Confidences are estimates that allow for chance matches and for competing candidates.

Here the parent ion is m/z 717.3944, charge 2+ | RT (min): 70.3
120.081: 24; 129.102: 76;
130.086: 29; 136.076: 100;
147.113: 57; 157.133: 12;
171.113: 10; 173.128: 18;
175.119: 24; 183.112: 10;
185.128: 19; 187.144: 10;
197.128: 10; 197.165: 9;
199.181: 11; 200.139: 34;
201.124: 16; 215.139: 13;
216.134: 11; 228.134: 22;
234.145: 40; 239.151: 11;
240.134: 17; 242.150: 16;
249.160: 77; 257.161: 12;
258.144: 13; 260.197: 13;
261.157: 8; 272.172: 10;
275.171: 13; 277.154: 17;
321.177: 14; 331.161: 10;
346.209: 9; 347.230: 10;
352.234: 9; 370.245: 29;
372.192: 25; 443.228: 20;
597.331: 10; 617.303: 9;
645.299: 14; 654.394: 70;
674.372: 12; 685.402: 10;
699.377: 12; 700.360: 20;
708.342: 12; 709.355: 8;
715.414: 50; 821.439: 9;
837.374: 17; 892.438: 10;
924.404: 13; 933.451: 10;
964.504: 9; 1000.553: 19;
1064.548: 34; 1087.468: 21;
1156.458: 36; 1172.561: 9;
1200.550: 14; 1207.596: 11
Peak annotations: {"147.113": "y1 +K", "1064.548": "y9", "257.161": "b2 +KQ", "370.245": "b3 +I", "129.102": "y1-H2O", "130.086": "y1-NH3", "1000.553": "y9-CH4SO", "239.151": "b2-H2O", "240.134": "b2-NH3", "352.234": "b3-H2O", "685.402": "parent-CH4SO++"}
Candidate: KQIPC(+57.02)IVSM(+15.99)LTK
How sure: fairly confident
Lower-ranked matches: n/a
Elemental formula: C62H112N16O18S2
Calculated mass: 1432.7782 Da
Explained intensity: 23%
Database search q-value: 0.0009
Source protein: Caspase-3 (CASP3, P42574)
Residues: 260-271
Taxon: Homo sapiens
Neutral mass: 1432.774 Da

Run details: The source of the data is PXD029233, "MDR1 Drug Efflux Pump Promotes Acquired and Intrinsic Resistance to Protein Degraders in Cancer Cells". The origin of the sample is Homo sapiens. Conditions of this sample: strain: SUM159; material: cancer cells; resistance: MZ1-resistant; extract: total proteome. The sample was digested using trypsin. Fragment ions were generated by HCD.